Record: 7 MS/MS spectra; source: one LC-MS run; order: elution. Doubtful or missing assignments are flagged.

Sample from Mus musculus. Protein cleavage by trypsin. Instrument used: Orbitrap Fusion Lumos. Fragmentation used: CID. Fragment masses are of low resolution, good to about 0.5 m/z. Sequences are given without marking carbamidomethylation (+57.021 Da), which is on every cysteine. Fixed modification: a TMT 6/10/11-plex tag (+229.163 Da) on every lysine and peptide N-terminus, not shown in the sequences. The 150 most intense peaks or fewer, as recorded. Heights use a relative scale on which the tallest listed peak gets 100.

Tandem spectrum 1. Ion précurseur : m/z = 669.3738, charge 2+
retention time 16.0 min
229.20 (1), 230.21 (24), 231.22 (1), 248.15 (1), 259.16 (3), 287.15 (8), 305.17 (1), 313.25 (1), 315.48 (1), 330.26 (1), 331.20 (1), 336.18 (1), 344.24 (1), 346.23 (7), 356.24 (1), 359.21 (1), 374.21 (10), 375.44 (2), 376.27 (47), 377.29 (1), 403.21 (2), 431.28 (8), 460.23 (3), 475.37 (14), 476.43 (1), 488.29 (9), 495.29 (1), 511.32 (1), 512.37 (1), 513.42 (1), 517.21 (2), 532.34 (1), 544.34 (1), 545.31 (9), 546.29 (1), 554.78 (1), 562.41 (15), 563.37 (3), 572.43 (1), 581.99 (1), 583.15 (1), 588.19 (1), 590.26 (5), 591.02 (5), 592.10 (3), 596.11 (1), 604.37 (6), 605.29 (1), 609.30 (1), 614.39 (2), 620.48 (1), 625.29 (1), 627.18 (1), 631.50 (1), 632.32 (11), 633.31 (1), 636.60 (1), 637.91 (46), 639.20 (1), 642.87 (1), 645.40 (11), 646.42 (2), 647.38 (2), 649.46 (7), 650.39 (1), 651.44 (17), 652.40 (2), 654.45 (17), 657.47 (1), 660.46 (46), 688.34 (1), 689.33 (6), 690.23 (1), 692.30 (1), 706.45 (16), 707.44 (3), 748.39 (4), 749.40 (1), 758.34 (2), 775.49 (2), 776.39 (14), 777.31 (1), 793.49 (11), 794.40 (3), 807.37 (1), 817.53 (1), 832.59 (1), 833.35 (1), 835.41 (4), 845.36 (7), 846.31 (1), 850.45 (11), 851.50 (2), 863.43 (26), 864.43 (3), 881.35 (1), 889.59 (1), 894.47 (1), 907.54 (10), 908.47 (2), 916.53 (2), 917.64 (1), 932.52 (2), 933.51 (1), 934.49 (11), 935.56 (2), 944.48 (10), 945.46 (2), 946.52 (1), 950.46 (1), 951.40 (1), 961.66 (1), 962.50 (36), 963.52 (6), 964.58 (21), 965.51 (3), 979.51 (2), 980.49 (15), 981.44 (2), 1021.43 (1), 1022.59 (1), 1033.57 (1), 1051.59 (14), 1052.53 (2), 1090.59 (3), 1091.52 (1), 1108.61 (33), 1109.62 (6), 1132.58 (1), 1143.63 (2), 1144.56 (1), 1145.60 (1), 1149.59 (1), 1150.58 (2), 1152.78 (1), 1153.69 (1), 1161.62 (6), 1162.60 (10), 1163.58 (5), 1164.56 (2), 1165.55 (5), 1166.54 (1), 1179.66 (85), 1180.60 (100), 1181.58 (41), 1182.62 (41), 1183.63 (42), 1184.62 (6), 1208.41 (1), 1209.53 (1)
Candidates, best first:
1. GSGGGSGSSVK, probability 0.99
Monoisotopic mass: 1336.7352 Da
Explained intensity: 42%
Backbone bonds with an ion: 10 of 10
Protein's organism: Mus musculus
Measured neutral mass: 1336.733 Da
Fragment assignments: 376.27 = y1, 660.46 = precursor-18^2, 962.50 = b10, 863.43 = b9, 964.58 = y9, 706.45 = y5, 562.41 = y3, 1051.59 = y10, 475.37 = y2, 776.39 = b8, 632.32 = b6, 934.49 = a10, 850.45 = y7, 793.49 = y6, 374.21 = b2, 944.48 = b10-18, 907.54 = y8, 545.31 = b5, 488.29 = b4, 287.15 = b1, 431.28 = b3, 346.23 = a2, 649.46 = y4, 845.36 = b9-18, 604.37 = a6, 689.33 = b7, 963.52 = b10 M+1, 835.41 = a9, 748.39 = a8, 864.43 = b9 M+1, 965.51 = y9 M+1, 707.44 = y5 M+1, 460.23 = a4, 794.40 = y6 M+1, 563.37 = y3 M+1, 259.16 = a1, 1052.53 = y10 M+1, 908.47 = y8 M+1, 945.46 = b10-18 M+1, 851.50 = y7 M+1, 377.29 = y1 M+1, 777.31 = b8 M+1, 690.23 = b7 M+1, 650.39 = y4 M+1, 633.31 = b6 M+1, 546.29 = b5 M+1, 476.43 = y2 M+1, 846.31 = b9-18 M+1

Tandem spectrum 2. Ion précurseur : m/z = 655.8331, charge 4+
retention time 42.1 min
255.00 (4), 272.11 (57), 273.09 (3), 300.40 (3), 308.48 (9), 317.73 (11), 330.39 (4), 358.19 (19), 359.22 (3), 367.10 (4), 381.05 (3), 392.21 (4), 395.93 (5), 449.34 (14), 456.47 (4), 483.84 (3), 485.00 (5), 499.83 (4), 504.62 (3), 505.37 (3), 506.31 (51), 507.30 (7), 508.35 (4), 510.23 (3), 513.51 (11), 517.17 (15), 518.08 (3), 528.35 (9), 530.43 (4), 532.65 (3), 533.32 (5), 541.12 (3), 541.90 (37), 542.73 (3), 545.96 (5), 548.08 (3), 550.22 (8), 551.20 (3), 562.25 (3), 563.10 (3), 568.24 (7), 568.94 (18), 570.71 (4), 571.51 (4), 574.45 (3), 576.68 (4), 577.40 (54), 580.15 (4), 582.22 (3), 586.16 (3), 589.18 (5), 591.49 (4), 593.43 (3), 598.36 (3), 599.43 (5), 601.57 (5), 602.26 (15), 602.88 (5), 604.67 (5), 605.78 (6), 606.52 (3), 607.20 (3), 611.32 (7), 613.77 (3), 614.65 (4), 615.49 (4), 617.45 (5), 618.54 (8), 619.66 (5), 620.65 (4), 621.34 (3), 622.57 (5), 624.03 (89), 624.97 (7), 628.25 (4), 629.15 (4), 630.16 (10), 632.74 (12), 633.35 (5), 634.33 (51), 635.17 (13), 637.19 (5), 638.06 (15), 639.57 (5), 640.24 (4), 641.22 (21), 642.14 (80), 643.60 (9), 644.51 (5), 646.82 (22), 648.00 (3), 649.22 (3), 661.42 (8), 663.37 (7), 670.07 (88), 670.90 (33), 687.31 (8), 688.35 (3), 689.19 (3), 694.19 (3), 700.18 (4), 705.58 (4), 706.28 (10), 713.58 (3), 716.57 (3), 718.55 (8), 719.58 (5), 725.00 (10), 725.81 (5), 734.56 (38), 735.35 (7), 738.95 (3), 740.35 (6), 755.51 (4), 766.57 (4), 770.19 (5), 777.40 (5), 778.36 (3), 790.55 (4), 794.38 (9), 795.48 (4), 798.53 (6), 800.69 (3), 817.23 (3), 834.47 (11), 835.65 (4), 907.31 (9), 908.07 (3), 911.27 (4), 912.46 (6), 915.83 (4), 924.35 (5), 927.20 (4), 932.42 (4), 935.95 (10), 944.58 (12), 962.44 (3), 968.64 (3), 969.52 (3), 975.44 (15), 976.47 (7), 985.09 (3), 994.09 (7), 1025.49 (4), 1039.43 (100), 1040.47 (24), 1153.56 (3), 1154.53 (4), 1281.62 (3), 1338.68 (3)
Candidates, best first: not identified
Measured neutral mass: 2619.303 Da

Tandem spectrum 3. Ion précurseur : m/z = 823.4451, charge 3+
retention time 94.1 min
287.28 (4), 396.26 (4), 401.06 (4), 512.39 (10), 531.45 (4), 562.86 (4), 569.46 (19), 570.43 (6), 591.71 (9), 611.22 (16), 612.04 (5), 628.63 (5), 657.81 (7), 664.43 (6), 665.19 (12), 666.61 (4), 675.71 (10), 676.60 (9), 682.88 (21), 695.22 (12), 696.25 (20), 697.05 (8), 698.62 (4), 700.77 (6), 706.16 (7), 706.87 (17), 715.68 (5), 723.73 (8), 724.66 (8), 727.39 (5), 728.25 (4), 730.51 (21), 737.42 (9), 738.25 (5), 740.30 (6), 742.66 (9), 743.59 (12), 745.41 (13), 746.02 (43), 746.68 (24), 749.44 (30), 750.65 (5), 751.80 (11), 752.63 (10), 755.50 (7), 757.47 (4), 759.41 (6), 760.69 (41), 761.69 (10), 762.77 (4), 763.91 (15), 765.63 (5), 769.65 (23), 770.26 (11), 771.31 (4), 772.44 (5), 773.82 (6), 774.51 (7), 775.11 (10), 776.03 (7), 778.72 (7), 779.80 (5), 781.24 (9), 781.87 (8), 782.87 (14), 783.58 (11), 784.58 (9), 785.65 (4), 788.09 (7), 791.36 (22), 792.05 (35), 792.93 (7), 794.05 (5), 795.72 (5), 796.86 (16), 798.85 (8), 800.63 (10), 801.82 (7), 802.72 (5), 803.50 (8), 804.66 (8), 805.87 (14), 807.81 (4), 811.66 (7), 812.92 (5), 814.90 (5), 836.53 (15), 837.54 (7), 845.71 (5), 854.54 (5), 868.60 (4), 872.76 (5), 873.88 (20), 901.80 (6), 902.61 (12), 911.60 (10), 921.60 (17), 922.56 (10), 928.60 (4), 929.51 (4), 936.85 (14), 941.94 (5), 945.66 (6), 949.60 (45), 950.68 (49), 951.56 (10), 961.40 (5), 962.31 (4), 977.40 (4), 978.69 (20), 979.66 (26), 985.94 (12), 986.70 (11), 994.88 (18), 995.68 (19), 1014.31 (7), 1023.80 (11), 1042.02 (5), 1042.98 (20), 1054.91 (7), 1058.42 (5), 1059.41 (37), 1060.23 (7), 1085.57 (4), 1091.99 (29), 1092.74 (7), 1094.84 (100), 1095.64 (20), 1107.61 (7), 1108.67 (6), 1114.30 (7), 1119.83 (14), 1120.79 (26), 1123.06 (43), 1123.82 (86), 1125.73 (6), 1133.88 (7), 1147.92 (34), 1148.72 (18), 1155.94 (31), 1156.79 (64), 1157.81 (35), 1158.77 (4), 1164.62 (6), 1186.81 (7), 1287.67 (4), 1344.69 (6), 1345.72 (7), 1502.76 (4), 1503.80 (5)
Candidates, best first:
1. GPQGPP[Oxidation]GLP[Oxidation]GPAGPVGAP[Oxidation]GLRGER, probability 0.35
Measured neutral mass: 2467.313 Da
Fragment assignments: 950.68 = y20^2, 949.60 = b8, 760.69 = y16^2, 1147.92 = b23^2, 1091.99 = y23^2, 1042.98 = y22^2, 569.46 = b4, 836.53 = b7, 800.63 = y7, 512.39 = b3, 675.71 = y14^2, 591.71 = y12^2, 837.54 = b7 M+1, 801.82 = y7 M+1, 570.43 = b4 M+1, 1344.69 = b13, 928.60 = y9, 1287.67 = b12, 287.28 = b1

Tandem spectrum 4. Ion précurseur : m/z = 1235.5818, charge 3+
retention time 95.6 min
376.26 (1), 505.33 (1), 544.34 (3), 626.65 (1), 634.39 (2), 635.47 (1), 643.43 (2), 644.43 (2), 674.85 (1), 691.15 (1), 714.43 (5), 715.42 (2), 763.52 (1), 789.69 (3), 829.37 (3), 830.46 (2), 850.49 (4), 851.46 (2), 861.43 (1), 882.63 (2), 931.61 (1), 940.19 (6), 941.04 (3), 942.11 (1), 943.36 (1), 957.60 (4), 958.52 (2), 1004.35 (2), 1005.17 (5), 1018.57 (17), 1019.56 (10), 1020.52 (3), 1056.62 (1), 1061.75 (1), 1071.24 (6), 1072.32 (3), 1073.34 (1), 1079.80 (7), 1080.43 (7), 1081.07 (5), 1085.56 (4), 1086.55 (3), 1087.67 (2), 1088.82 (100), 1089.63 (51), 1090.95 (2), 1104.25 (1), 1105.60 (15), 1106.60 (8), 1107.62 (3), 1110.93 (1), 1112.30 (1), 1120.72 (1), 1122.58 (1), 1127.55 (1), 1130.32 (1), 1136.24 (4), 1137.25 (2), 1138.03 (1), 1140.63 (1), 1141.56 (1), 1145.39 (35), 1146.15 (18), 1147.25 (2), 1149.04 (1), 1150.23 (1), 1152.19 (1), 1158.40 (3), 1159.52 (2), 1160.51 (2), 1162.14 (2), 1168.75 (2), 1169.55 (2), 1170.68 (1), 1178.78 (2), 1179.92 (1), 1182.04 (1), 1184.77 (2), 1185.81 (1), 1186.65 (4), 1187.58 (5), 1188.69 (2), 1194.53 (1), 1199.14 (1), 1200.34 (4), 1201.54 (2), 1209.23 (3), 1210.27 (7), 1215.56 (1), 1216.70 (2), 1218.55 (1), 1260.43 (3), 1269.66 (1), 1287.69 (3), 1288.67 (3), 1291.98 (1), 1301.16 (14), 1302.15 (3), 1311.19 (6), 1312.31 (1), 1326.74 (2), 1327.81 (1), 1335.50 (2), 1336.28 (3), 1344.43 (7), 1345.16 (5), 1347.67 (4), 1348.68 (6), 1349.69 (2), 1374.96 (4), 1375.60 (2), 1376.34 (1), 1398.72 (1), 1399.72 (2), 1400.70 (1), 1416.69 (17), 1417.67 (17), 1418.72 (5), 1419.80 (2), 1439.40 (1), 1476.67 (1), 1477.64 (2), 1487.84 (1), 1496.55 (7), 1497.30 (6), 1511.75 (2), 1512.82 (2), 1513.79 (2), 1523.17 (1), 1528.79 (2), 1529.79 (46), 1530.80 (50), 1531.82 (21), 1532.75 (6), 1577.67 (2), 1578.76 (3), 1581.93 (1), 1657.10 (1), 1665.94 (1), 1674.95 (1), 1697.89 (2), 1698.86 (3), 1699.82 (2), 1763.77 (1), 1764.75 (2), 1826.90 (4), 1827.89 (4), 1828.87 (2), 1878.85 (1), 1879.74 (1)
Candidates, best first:
1. QADVADQQTTELPAENGETEN[Deamidated]QSPASEEEK, probability 0.65
2. QADVADQQTTELPAENGETENQ[Deamidated]SPASEEEK, probability 0.30
3. QADVADQQTTELPAEN[Deamidated]GETENQSPASEEEK, probability 0.05
These differ only in where the modification sits.
Protein's organism: Mus musculus
Measured neutral mass: 3703.724 Da
Fragment assignments (top candidate): 1088.82 = y18^2, 1530.80 = b12 M+1, 1529.79 = b12, 1145.39 = y19^2, 1018.57 = y7, 1417.67 = b11 M+1, 1416.69 = b11, 1105.60 = y8, 1019.56 = y7 M+1, 1106.60 = y8 M+1, 940.19 = y15^2, 1348.68 = y10, 714.43 = b5, 1085.56 = b8, 957.60 = b7, 1827.89 = b15 M+1, 1826.90 = b15, 1186.65 = b9, 850.49 = y5, 829.37 = b6, 1086.55 = b8 M+1, 1287.69 = b10, 1578.76 = y12, 544.34 = b3, 1288.67 = b10 M+1, 643.43 = b4, 1512.82 = b12-17, 715.42 = b5 M+1, 1697.89 = b14, 1349.69 = y10 M+1, 1764.75 = y14, 1511.75 = b12-18, 958.52 = b7 M+1, 1513.79 = b12-17 M+1, 851.46 = y5 M+1, 830.46 = b6 M+1

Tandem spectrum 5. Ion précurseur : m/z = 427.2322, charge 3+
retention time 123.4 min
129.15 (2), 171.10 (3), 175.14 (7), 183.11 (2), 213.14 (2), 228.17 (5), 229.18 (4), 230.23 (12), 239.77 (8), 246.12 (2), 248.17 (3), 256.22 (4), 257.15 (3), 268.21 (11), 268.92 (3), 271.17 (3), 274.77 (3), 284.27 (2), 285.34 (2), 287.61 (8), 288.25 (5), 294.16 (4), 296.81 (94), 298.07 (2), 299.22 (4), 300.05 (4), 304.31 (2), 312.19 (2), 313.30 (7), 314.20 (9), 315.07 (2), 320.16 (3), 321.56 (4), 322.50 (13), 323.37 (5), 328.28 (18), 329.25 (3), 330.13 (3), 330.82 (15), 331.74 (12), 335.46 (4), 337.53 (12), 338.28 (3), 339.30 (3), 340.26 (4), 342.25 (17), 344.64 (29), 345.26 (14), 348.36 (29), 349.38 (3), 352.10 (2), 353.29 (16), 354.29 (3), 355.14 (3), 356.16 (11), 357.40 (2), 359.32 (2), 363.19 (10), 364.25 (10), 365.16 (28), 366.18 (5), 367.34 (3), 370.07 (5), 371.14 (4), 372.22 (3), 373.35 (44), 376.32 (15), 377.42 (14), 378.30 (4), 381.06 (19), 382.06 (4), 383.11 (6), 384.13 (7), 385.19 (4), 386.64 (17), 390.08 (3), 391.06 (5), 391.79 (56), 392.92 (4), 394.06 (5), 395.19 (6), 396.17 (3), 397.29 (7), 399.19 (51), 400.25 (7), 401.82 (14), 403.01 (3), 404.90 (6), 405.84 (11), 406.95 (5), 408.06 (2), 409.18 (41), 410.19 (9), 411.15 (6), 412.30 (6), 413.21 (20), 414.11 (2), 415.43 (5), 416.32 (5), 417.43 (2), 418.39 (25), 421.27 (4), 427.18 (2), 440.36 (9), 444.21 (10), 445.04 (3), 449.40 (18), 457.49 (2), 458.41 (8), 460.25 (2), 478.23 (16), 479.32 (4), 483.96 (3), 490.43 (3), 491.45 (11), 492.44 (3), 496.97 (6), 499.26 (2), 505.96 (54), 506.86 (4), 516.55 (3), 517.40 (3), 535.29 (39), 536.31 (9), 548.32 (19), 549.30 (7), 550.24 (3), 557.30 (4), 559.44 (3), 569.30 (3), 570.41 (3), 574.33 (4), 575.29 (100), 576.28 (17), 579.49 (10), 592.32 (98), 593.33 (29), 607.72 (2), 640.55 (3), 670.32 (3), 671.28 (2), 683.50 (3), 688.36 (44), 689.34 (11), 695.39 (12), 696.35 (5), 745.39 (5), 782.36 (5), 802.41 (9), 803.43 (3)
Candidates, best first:
1. TEDIGGLW[Trp->Kynurenin]R, probability 0.90
Monoisotopic mass: 1278.6771 Da
Explained intensity: 40%
Backbone bonds with an ion: 6 of 8
Protein's organism: Mus musculus
Measured neutral mass: 1278.675 Da
Fragment assignments: 575.29 = b3, 592.32 = y5, 296.81 = y5^2, 688.36 = b4, 373.35 = b5^2, 535.29 = y4, 593.33 = y5 M+1, 365.16 = y2, 449.40 = b7-18^2, 576.28 = b3 M+1, 478.23 = y3, 353.29 = y6^2, 401.82 = b6^2 or y7-18^2, 689.34 = b4 M+1, 268.21 = y4^2, 536.31 = y4 M+1, 802.41 = b6, 239.77 = y3^2, 458.41 = b7^2, 175.14 = y1, 745.39 = b5, 366.18 = y2 M+1, 479.32 = y3 M+1

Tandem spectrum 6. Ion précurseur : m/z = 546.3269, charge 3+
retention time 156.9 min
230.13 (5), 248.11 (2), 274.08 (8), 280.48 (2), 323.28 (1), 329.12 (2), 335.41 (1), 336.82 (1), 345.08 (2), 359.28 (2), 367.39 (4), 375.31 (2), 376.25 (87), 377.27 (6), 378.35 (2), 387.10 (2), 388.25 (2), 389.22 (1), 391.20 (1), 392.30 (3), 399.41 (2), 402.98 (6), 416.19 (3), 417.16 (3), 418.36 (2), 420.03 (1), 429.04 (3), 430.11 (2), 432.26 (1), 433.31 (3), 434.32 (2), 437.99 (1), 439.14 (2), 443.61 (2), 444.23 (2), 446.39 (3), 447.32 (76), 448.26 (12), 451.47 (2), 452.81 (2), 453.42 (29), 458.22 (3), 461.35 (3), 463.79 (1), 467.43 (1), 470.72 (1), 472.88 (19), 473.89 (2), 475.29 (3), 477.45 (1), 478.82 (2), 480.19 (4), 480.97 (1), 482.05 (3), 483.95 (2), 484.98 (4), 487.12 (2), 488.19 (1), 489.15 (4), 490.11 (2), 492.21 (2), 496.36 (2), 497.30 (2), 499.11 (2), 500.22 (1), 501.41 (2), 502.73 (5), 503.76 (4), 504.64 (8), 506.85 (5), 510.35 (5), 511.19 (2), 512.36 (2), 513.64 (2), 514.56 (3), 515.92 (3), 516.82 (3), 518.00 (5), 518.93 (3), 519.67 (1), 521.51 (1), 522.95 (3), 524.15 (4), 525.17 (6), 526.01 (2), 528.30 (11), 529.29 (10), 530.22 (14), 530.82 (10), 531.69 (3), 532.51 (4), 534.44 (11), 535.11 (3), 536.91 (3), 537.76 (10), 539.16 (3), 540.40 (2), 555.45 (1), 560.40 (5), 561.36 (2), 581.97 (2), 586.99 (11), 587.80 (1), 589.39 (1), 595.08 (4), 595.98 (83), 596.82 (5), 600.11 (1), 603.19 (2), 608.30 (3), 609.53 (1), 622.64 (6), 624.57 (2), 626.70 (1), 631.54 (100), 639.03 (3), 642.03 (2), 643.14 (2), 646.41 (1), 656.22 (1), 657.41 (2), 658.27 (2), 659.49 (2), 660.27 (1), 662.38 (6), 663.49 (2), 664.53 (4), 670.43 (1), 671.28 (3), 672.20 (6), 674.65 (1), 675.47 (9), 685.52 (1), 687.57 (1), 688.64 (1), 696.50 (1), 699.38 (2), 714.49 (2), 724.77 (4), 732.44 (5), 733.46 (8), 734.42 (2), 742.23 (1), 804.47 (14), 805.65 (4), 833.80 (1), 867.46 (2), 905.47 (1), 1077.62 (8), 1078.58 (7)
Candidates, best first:
1. FATIAATGDLAK, probability 0.99
Monoisotopic mass: 1635.9602 Da
Explained intensity: 57%
Backbone bonds with an ion: 8 of 11
Protein's organism: Mus musculus
Measured neutral mass: 1635.959 Da
Fragment assignments: 631.54 = b11^2, 376.25 = y1, 595.98 = b10^2, 447.32 = y2, 453.42 = b7^2, 472.88 = b8-18^2, 530.22 = b9-18^2, 804.47 = b6, 586.99 = b10-18^2 or y10-17^2, 675.47 = y4, 1077.62 = b9, 733.46 = b5, 1078.58 = b9 M+1, 662.38 = b4, 560.40 = y3, 732.44 = y5, 805.65 = b6 M+1, 561.36 = y3 M+1, 657.41 = y4-18, 663.49 = b4 M+1, 734.42 = b5 M+1

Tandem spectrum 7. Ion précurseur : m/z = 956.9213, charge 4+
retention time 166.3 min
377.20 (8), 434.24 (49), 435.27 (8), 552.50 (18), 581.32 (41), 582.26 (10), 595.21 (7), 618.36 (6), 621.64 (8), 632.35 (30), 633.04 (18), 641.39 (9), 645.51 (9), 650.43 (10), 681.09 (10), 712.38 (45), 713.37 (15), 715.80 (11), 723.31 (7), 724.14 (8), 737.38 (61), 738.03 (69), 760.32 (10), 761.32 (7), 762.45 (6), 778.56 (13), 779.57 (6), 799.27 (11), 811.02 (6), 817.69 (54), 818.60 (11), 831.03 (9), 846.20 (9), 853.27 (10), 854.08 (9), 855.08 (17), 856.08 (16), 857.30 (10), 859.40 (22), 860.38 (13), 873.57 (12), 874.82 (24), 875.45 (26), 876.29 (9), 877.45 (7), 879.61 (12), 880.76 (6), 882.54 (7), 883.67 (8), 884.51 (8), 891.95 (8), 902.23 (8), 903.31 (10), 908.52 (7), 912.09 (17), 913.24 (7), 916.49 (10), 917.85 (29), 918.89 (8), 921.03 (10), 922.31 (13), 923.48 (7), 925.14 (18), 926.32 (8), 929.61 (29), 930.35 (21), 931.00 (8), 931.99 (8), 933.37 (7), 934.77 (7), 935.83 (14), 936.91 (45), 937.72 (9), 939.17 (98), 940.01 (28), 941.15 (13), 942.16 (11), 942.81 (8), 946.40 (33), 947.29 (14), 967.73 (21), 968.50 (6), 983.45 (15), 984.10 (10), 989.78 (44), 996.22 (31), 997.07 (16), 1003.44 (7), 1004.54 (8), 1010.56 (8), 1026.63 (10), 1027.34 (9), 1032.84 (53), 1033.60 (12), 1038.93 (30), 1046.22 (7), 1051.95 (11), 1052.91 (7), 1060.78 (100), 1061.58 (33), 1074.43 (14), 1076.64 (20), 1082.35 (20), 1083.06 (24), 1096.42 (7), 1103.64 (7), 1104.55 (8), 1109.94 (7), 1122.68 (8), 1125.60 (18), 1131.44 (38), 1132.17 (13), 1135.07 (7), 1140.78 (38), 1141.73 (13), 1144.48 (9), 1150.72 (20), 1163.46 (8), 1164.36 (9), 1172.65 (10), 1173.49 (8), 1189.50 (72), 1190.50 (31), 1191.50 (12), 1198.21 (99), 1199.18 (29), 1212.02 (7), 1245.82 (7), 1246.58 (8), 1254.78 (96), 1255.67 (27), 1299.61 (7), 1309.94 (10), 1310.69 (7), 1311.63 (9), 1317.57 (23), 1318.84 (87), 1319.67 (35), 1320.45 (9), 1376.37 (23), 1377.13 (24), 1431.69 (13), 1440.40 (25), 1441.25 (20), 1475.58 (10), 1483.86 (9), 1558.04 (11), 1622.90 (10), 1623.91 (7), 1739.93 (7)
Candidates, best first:
1. LLANHPLDCPICDQGGECDLQDQSM[Oxidation]MFGSDR, probability 0.85
2. LLANHPLDCPICDQGGECDLQDQSMM[Oxidation]FGSDR, probability 0.10
These differ only in where the modification sits.
Monoisotopic mass: 3823.6571 Da
Explained intensity: 48%
Backbone bonds with an ion: 24 of 30
Protein's organism: Mus musculus
Measured neutral mass: 3823.656 Da
Fragment assignments (top candidate): 1060.78 = b17^2, 1198.21 = b19^2, 939.17 = b14^2, 1254.78 = b20^2, 1318.84 = b21^2, 1189.50 = y10, 737.38 = b11^2, 817.69 = b12^2, 434.24 = y4, 712.38 = y6, 581.32 = y5, 1140.78 = b18^2, 946.40 = y8, 996.22 = b16^2, 1190.50 = y10 M+1, 632.35 = b9^2, 1038.93 = y18^2, 917.85 = y15^2, 1440.40 = b23^2, 1317.57 = y11, 1376.37 = b22^2, 859.40 = y7, 967.73 = b15^2, 552.50 = b8^2, 713.37 = y6 M+1, 947.29 = y8 M+1, 1074.43 = y9, 778.56 = b5, 860.38 = y7 M+1, 715.80 = y12^2, 681.09 = b10^2, 1622.90 = b26^2, 1475.58 = y25^2, 582.26 = y5 M+1, 641.39 = b4, 1483.86 = b24^2, 377.20 = y3, 435.27 = y4 M+1, 1299.61 = y11-18, 1096.42 = y19^2, 1103.64 = b8, 595.21 = y10^2, 779.57 = b5 M+1